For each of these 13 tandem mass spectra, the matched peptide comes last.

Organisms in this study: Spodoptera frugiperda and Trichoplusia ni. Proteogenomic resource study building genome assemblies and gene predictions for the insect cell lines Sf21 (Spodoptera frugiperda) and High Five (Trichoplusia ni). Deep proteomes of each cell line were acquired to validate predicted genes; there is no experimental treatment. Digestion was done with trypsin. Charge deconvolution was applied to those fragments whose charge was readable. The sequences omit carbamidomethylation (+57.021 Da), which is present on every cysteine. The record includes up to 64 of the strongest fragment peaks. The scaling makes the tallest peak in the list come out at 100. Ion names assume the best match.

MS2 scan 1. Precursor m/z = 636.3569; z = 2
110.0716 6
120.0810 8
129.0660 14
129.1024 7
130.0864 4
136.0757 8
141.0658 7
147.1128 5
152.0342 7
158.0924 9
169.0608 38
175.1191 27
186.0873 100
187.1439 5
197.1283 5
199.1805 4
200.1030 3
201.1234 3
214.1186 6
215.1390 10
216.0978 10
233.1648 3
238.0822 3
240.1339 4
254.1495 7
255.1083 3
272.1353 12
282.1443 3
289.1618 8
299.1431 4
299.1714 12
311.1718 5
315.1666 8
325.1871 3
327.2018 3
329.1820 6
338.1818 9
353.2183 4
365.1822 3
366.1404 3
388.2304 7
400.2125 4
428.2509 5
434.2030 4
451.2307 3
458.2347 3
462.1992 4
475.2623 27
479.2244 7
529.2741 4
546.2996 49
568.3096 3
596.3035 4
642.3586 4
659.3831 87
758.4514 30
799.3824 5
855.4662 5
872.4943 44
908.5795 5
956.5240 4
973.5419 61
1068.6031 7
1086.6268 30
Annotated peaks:
mz,ion
175.1191,y1
289.1618,y2
388.2304,y3
475.2623,y4
546.2996,y5
659.3831,y6
758.4514,y7
872.4943,y8
973.5419,y9
1086.6268,y10
186.0873,b2
299.1714,b3
272.1353,y2-NH3
458.2347,y4-NH3
529.2741,y5-NH3
642.3586,y6-NH3
855.4662,y8-NH3
956.5240,y9-NH3
169.0608,b2-NH3
282.1443,b3-NH3
596.3035,b6-NH3
158.0924,a2
187.1439,internal-LT-CO
197.1283,internal-LT-H2O
214.1186,internal-NV
215.1390,internal-LT
216.0978,internal-TN
311.1718,internal-LTN-H2O
315.1666,internal-TNV
327.2018,internal-NVL
329.1820,internal-LTN
428.2509,internal-LTNV
Best match: GQLTNVLASVNR 99%
Modifications: none
Monoisotopic mass: 1270.6993 Da
Share of listed intensity explained: 79%
Order not fixed by the main ion series: G1-Q2

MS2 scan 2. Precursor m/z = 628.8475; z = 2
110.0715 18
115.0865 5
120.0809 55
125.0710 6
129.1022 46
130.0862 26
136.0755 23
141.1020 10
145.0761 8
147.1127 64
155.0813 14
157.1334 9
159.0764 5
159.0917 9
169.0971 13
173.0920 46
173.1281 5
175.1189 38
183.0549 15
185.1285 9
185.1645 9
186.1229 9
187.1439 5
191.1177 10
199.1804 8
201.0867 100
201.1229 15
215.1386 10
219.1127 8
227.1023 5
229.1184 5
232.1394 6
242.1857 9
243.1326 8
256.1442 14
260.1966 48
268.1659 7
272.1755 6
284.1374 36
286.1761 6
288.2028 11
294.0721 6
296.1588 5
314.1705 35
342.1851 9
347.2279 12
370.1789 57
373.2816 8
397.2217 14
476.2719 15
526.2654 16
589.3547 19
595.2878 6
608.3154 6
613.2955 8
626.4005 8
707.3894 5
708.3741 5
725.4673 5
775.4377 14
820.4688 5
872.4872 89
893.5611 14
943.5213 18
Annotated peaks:
mz,ion
147.1127,y1
260.1966,y2
347.2279,y3
476.2719,y4
589.3547,y5
775.4377,y6
872.4872,y7
943.5213,y8
201.0867,b2
314.1705,b3
129.1022,y1-H2O
130.0862,y1-NH3
242.1857,y2-H2O
296.1588,b3-H2O
173.0920,a2
286.1761,a3
141.1020,internal-AP-CO
157.1334,internal-IA-CO
169.0971,internal-AP
173.1281,internal-SI-CO
185.1285,internal-IA
201.1229,internal-SI
215.1386,internal-EI-CO
243.1326,internal-EI
256.1442,internal-PW-CO
284.1374,internal-PW
397.2217,internal-PWL
526.2654,internal-PWLE
613.2955,internal-PWLES
159.0917,Imm-W
Best match: AEIAPWLESIK 99%
Modifications: none
Monoisotopic mass: 1255.6812 Da
Share of listed intensity explained: 64%
Order not fixed by the main ion series: A1-E2

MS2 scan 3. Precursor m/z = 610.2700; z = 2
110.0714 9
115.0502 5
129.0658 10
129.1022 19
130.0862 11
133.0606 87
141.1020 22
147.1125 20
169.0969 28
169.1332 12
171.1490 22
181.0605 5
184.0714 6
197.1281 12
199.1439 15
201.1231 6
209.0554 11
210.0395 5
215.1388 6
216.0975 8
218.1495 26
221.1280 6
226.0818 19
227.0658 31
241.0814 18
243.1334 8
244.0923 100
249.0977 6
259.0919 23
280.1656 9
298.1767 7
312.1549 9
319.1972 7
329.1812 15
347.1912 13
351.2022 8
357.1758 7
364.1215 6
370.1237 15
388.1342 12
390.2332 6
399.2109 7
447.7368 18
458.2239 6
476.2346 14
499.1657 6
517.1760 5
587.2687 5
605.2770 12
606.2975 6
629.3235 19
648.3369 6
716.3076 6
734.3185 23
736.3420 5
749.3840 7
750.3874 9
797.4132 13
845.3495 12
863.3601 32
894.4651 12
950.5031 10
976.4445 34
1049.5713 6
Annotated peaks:
mz,ion
147.1125,y1
218.1495,y2
347.1912,y3
476.2346,y4
605.2770,y5
734.3185,y6
863.3601,y7
976.4445,y8
244.0923,b2
357.1758,b3
129.1022,y1-H2O
130.0862,y1-NH3
201.1231,y2-NH3
458.2239,y4-H2O
587.2687,y5-H2O
716.3076,y6-H2O
845.3495,y7-H2O
226.0818,b2-H2O
227.0658,b2-NH3
216.0975,a2
329.1812,a3
215.1388,internal-LE-CO
241.0814,internal-EE-H2O
243.1334,internal-LE
259.0919,internal-EE
370.1237,internal-EEE-H2O
388.1342,internal-EEE
517.1760,internal-EEEE
Best match: DQLEEEEEAK 99%
Modifications: none
Monoisotopic mass: 1218.5252 Da
Share of listed intensity explained: 54%
Order not fixed by the main ion series: D1-Q2

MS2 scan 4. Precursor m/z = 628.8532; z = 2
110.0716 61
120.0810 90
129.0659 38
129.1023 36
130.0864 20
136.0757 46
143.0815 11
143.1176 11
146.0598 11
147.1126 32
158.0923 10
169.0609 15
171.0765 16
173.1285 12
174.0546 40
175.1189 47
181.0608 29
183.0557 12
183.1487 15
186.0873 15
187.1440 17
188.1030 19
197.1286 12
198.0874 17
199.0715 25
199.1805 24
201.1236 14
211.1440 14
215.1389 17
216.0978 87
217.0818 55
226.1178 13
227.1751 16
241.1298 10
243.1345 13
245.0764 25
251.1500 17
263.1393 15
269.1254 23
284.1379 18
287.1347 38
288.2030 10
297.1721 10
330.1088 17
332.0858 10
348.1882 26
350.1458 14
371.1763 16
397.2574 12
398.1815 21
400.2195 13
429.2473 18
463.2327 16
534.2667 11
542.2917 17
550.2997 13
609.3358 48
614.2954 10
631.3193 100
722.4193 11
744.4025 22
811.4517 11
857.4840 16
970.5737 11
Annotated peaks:
mz,ion
147.1126,y1
348.1882,y3
534.2667,y4
631.3193,y5
744.4025,y6
857.4840,y7
429.2473,y7^2
970.5737,y8
216.0978,b2
287.1347,b3
400.2195,b4
129.1023,y1-H2O
130.0864,y1-NH3
614.2954,y5-NH3
198.0874,b2-H2O
199.0715,b2-NH3
269.1254,b3-H2O
188.1030,a2
398.1815,internal-PWN
Best match: NTAIILPWNSK 99%
Modifications: none
Monoisotopic mass: 1255.6925 Da
Share of listed intensity explained: 36%
Order not fixed by the main ion series: N1-T2, N9-S10

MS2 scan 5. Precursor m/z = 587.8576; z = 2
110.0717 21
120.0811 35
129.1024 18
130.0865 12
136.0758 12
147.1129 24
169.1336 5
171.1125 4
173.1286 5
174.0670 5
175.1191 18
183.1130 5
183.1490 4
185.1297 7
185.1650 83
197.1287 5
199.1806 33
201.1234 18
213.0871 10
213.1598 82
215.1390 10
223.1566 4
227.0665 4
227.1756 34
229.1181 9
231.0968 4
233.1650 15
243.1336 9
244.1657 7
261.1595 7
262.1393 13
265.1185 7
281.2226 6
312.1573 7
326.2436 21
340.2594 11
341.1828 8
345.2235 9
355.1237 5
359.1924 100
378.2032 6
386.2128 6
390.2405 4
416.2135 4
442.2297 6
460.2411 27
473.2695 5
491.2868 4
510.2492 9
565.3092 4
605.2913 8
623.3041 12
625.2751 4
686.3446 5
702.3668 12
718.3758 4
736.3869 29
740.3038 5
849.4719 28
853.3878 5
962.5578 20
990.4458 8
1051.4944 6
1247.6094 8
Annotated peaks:
mz,ion
147.1129,y1
262.1393,y2
359.1924,y3
460.2411,y4
623.3041,y5
312.1573,y5^2
736.3869,y6
849.4719,y7
962.5578,y8
213.1598,b2
326.2436,b3
129.1024,y1-H2O
130.0865,y1-NH3
341.1828,y3-H2O
442.2297,y4-H2O
605.2913,y5-H2O
718.3758,y6-H2O
473.2695,y8-NH3^2
185.1650,a2
199.1806,internal-LI-CO
213.0871,internal-PD
227.1756,internal-LI
265.1185,internal-YT
340.2594,internal-LIL
378.2032,internal-LYT
390.2405,internal-LLY
491.2868,internal-LLYT
136.0758,Imm-Y
Best match: VLILLYTPDK 99%
Modifications: none
Monoisotopic mass: 1173.7009 Da
Share of listed intensity explained: 68%
Order not fixed by the main ion series: V1-L2

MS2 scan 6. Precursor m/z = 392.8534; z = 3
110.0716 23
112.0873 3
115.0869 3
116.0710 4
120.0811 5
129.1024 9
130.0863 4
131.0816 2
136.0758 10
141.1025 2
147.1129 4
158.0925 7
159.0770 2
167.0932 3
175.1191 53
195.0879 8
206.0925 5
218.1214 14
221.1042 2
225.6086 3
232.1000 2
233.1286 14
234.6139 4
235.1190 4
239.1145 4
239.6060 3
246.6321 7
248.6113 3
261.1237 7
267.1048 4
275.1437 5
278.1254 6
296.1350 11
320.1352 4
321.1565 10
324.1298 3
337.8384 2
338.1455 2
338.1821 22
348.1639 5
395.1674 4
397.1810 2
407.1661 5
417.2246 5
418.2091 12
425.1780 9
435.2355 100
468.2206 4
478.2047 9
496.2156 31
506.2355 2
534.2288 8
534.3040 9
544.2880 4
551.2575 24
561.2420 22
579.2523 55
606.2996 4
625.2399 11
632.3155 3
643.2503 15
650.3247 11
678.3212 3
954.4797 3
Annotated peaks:
mz,ion
175.1191,y1
338.1821,y2
435.2355,y3
218.1214,y3^2
534.3040,y4
159.0770,b2
296.1350,b3
425.1780,b4
496.2156,b5
248.6113,b5^2
643.2503,b6
158.0925,y1-NH3
321.1565,y2-NH3
417.2246,y3-H2O
418.2091,y3-NH3
954.4797,y8-CH4SO
278.1254,b3-H2O
407.1661,b4-H2O
478.2047,b5-H2O
239.6060,b5-H2O^2
579.2523,b6-CH4SO
625.2399,b6-H2O
678.3212,b7-CH4SO
131.0816,a2
397.1810,a4
468.2206,a5
167.0932,internal-GH-CO
195.0879,internal-GH
233.1286,internal-PY-CO
261.1237,internal-PY
320.1352,internal-HEA-H2O
324.1298,internal-GHE
338.1455,internal-HEA
395.1674,internal-GHEA
110.0716,Imm-H
112.0873,Imm-R-NH3
136.0758,Imm-Y
Best match: TGHEAM(+15.99)VPYR 99%
Modifications: oxidation on M6
Monoisotopic mass: 1175.5393 Da
Share of listed intensity explained: 76%
Order not fixed by the main ion series: T1-G2

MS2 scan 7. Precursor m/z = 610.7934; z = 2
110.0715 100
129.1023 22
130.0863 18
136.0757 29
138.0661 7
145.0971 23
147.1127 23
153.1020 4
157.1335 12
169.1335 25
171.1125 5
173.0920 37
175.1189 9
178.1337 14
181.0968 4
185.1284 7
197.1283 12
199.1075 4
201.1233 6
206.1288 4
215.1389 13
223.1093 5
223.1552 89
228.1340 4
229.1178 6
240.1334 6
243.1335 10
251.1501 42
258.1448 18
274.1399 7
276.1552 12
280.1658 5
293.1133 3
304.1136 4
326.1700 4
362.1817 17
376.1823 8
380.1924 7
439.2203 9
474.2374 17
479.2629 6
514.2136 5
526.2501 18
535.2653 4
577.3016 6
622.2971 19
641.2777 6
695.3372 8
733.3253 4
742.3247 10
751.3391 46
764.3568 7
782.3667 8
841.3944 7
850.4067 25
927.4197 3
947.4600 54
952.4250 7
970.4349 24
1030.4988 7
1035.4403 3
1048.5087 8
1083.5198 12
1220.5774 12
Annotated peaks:
mz,ion
147.1127,y1
276.1552,y2
439.2203,y3
526.2501,y4
641.2777,y5
742.3247,y6
841.3944,y7
970.4349,y8
1083.5198,y9
251.1501,b2
380.1924,b3
479.2629,b4
695.3372,b6
782.3667,b7
129.1023,y1-H2O
130.0863,y1-NH3
258.1448,y2-H2O
952.4250,y8-H2O
362.1817,b3-H2O
764.3568,b7-H2O
927.4197,b8-H2O
223.1552,a2
1220.5774,precursor
201.1233,internal-VT
215.1389,internal-IE-CO
229.1178,internal-EV
243.1335,internal-IE
293.1133,internal-YE
304.1136,internal-TDS
110.0715,Imm-H
136.0757,Imm-Y
Best match: HIEVTDSYEK 99%
Modifications: none
Monoisotopic mass: 1219.5721 Da
Share of listed intensity explained: 58%
Protein's organism: Spodoptera frugiperda
Order not fixed by the main ion series: none

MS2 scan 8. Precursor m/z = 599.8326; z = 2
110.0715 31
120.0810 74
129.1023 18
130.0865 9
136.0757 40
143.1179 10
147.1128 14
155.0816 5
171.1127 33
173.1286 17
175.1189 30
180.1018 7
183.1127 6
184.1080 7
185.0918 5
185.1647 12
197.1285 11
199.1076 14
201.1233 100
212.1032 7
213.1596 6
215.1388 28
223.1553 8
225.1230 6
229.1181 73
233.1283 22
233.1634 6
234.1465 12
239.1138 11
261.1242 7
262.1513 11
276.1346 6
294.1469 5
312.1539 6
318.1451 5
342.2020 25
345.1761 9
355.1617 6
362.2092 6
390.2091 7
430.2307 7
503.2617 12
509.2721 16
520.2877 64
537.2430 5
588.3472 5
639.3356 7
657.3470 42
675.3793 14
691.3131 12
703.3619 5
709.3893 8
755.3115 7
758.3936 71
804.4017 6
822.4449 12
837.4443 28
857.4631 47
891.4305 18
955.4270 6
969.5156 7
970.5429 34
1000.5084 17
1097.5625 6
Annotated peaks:
mz,ion
175.1189,y1
520.2877,y4
657.3470,y5
758.3936,y6
857.4631,y7
970.5429,y8
229.1181,b2
342.2020,b3
503.2617,y4-NH3
639.3356,y5-H2O
201.1233,a2
185.1647,internal-LV-CO
213.1596,internal-LV
239.1138,internal-TH
110.0715,Imm-H
120.0810,Imm-F
Best match: DILVTHPFTR 99%
Modifications: none
Monoisotopic mass: 1197.6506 Da
Share of listed intensity explained: 55%
Order not fixed by the main ion series: D1-I2, P7-T9

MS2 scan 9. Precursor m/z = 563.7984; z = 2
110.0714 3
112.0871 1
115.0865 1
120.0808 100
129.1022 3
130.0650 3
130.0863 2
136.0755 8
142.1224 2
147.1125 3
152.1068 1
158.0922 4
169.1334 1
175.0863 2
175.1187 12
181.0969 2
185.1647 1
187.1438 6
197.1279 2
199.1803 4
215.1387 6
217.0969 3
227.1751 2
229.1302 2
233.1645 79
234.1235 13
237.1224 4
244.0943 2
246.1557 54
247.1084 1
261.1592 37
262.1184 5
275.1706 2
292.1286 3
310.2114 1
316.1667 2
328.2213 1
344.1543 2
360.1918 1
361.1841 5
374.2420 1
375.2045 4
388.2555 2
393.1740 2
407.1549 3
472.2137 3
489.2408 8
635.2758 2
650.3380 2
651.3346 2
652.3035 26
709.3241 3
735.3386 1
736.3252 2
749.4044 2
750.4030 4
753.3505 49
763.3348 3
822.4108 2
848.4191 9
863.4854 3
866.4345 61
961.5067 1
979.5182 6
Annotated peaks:
mz,ion
175.1187,y1
246.1557,y2
361.1841,y3
489.2408,y4
652.3035,y5
753.3505,y6
866.4345,y7
979.5182,y8
261.1592,b2
374.2420,b3
158.0922,y1-NH3
229.1302,y2-NH3
344.1543,y3-NH3
472.2137,y4-NH3
635.2758,y5-NH3
735.3386,y6-H2O
736.3252,y6-NH3
848.4191,y7-H2O
961.5067,y8-H2O
233.1645,a2
187.1438,internal-LT-CO
197.1279,internal-LT-H2O
199.1803,internal-LL-CO
215.1387,internal-LT
227.1751,internal-LL
244.0943,internal-QD
292.1286,internal-YQ
310.2114,internal-LLT-H2O
328.2213,internal-LLT
393.1740,internal-TYQ
407.1549,internal-YQD
112.0871,Imm-R-NH3
120.0808,Imm-F
136.0755,Imm-Y
Best match: FLLTYQDAR 99%
Modifications: none
Monoisotopic mass: 1125.5819 Da
Share of listed intensity explained: 86%
Order not fixed by the main ion series: none

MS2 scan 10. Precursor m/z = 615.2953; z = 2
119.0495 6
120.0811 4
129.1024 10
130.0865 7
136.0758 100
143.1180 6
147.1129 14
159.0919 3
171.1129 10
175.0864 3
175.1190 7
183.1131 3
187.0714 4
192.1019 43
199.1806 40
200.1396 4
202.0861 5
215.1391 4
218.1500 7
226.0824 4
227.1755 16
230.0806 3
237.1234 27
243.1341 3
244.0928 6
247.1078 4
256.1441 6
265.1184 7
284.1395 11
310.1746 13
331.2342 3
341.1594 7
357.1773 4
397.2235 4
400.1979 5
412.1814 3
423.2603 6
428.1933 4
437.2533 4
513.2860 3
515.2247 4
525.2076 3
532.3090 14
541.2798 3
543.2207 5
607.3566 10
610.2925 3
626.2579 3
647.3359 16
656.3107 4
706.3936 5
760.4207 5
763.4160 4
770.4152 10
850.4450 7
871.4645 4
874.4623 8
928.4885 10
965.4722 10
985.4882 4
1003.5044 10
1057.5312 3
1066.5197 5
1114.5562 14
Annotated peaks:
mz,ion
147.1129,y1
310.1746,y2
423.2603,y3
706.3936,y5
763.4160,y6
850.4450,y7
965.4722,y8
1066.5197,y9
265.1184,b2
129.1024,y1-H2O
130.0865,y1-NH3
247.1078,b2-H2O
237.1234,a2
341.1594,internal-GPW
397.2235,internal-PWI
428.1933,internal-SGPW
136.0758,Imm-Y
159.0919,Imm-W
Best match: YTDSGPWIYK 99%
Modifications: none
Monoisotopic mass: 1228.5764 Da
Share of listed intensity explained: 41%
Order not fixed by the main ion series: P6-W7

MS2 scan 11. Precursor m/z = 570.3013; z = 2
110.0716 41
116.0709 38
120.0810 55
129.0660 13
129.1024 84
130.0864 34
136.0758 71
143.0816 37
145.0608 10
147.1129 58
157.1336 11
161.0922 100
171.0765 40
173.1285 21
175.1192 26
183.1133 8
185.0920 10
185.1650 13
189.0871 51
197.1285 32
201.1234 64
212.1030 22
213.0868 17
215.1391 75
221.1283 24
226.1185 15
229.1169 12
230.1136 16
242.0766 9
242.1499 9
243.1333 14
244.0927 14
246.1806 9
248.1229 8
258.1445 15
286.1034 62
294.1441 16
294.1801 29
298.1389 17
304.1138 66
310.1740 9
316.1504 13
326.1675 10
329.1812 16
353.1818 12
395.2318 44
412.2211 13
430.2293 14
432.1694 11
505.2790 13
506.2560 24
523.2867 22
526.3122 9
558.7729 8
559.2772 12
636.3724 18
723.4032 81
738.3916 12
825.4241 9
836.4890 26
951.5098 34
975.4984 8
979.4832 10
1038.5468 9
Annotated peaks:
mz,ion
147.1129,y1
294.1801,y2
395.2318,y3
523.2867,y4
636.3724,y5
723.4032,y6
836.4890,y7
951.5098,y8
1038.5468,y9
189.0871,b2
304.1138,b3
129.1024,y1-H2O
130.0864,y1-NH3
505.2790,y4-H2O
506.2560,y4-NH3
310.1740,y5-NH3^2
171.0765,b2-H2O
286.1034,b3-H2O
161.0922,a2
173.1285,internal-IS-CO
183.1133,internal-IS-H2O
201.1234,internal-IS
212.1030,internal-QT-H2O
229.1169,internal-DI
230.1136,internal-QT
242.1499,internal-IQ
298.1389,internal-SDI-H2O
316.1504,internal-SDI
329.1812,internal-SIQ
430.2293,internal-SIQT
120.0810,Imm-F
Best match: TSDISIQTFK 99%
Modifications: none
Monoisotopic mass: 1138.5870 Da
Share of listed intensity explained: 63%
Order not fixed by the main ion series: none

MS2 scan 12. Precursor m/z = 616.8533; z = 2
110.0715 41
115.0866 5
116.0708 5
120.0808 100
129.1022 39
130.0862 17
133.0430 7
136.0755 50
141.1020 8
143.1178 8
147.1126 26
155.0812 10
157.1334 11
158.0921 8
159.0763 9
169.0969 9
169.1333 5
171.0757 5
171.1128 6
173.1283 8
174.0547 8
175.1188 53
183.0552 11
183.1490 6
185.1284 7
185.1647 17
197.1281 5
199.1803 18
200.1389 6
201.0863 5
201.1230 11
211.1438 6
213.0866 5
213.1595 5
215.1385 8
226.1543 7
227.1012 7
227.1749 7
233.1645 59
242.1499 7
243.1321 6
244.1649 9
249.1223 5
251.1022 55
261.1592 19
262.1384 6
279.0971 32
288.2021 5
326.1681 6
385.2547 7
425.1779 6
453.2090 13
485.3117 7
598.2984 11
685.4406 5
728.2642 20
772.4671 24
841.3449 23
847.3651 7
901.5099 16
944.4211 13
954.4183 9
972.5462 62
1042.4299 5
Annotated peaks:
mz,ion
175.1188,y1
288.2021,y2
685.4406,y6
772.4671,y7
901.5099,y8
972.5462,y9
261.1592,b2
158.0921,y1-NH3
233.1645,a2
120.0808,Imm-F
Best match: FIAESGNLIIR 99%
Modifications: none
Monoisotopic mass: 1231.6925 Da
Share of listed intensity explained: 35%
Order not fixed by the main ion series: F1-I2, G6-I9

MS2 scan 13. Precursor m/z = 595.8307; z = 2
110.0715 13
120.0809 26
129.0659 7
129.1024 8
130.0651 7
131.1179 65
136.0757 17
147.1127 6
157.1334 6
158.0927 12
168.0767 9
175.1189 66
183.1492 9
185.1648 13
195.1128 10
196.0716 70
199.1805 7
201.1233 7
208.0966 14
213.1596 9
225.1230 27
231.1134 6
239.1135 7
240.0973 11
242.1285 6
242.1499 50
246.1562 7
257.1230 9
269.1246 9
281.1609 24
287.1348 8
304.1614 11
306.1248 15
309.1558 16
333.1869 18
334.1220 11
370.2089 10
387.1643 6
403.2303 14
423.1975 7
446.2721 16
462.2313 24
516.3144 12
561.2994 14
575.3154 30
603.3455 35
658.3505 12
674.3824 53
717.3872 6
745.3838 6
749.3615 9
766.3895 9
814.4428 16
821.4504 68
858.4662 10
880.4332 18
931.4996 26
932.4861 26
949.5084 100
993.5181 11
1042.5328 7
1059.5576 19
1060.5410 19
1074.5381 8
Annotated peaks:
mz,ion
175.1189,y1
304.1614,y2
403.2303,y3
516.3144,y4
603.3455,y5
674.3824,y6
821.4504,y7
949.5084,y8
242.1499,b2
370.2089,b3
158.0927,y1-NH3
287.1348,y2-NH3
931.4996,y8-H2O
932.4861,y8-NH3
1059.5576,y9-H2O
1060.5410,y9-NH3
225.1230,b2-NH3
185.1648,internal-LV-CO
201.1233,internal-SL
213.1596,internal-LV
257.1230,internal-QQ
120.0809,Imm-F
Best match: LQQFASLVER 99%
Modifications: none
Monoisotopic mass: 1189.6455 Da
Share of listed intensity explained: 51%
Order not fixed by the main ion series: L1-Q2